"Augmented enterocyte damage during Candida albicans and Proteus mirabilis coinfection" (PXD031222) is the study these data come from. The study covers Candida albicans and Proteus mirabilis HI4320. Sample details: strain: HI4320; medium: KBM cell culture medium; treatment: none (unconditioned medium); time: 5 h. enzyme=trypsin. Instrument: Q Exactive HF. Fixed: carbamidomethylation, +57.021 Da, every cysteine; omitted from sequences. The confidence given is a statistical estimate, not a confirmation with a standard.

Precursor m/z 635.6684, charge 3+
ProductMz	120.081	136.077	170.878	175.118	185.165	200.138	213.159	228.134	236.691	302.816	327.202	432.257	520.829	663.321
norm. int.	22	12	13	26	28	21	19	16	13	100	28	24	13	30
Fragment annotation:
ion	m/z
y6+	663.321
b3+	327.202
a2+	185.165
y1+	175.118
y4+	432.257
F immonium	120.081
int(LN-CO)	200.138
b2+	213.159
int(LN)	228.134
Peptide call: VLNIFPSVDTGVCAASVR
Chance of being right: 0.90
Monoisotopic mass: 1903.9826 Da
Explained intensity: 59%
Bonds covered: 5 of 17
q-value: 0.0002
From protein: Thiol peroxidase (tpx, B4EWJ8)
Protein positions: 49-66
Species: Proteus mirabilis